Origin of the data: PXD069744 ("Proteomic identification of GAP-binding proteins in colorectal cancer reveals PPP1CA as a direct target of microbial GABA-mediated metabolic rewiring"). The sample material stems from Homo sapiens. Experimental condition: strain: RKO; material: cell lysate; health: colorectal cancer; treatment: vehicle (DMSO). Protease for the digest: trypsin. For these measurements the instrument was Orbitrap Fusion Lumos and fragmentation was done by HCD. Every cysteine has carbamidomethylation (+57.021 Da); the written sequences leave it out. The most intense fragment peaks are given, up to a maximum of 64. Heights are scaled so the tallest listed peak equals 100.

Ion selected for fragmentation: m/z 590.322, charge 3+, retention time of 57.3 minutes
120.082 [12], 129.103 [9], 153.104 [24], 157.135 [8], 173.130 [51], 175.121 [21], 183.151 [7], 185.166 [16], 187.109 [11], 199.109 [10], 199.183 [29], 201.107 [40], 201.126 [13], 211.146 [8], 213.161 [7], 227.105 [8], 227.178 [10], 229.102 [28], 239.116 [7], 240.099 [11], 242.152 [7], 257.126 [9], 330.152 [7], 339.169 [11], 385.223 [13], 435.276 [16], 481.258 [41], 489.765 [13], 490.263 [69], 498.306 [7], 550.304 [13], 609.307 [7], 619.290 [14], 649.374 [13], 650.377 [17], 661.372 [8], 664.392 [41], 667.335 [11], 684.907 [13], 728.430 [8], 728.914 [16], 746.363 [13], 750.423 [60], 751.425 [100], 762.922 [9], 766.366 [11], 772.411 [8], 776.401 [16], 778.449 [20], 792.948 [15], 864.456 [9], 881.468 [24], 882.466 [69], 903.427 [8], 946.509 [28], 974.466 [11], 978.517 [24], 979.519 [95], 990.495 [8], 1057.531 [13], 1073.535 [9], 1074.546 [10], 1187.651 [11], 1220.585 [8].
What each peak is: 175.121 y1 +R; 619.290 y5; 766.366 y6 +F; 903.427 y7 +H; 974.466 y8 +A; 1073.535 y9 +V; 213.161 b2 +VL; 185.166 a2; 120.082 imm F; 1074.546 y9 M+1
ID: VLEQLIVAHFPMQ[Deamidated]SR [0.75]